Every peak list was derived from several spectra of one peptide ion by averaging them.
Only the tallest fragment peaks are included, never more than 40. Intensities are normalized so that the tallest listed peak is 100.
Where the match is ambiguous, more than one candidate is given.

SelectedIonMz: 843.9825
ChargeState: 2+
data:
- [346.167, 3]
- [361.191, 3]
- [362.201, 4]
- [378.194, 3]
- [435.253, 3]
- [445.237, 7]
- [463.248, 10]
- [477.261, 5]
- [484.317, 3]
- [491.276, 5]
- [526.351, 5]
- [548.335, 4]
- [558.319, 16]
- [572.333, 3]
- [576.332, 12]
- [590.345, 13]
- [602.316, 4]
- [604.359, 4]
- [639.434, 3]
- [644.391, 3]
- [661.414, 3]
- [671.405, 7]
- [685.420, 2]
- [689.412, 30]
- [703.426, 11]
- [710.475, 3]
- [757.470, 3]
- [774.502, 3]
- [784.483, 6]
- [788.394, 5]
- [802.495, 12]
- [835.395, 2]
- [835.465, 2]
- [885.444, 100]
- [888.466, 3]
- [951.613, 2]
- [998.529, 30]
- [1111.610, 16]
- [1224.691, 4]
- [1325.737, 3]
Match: VVYTLLLPWAADVAR
Reliability: confident
Modified residues: none
Molecular formula: C81H127N19O20
Calculated monoisotopic mass: 1685.9505 Da
Order not fixed by the main ion series: V1-Y3, A10-R15
Peak identities: y6 at 602.316 | y7 at 788.394 | y8 at 885.444 | y9 at 998.529 | y10 at 1111.610 | y11 at 1224.691 | y12 at 1325.737 | b3 at 362.201 | b4 at 463.248 | b5 at 576.332 | b6 at 689.412 | b7 at 802.495 | b4-H2O at 445.237 | b5-H2O at 558.319 | b6-H2O at 671.405 | b7-H2O at 784.483 | a4 at 435.253 | a5 at 548.335 | a6 at 661.414 | a7 at 774.502 | int YTL at 378.194 | int VYTL at 477.261 | int YTLL at 491.276

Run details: Taxon: Zea mays. Fragmentation technique: CID.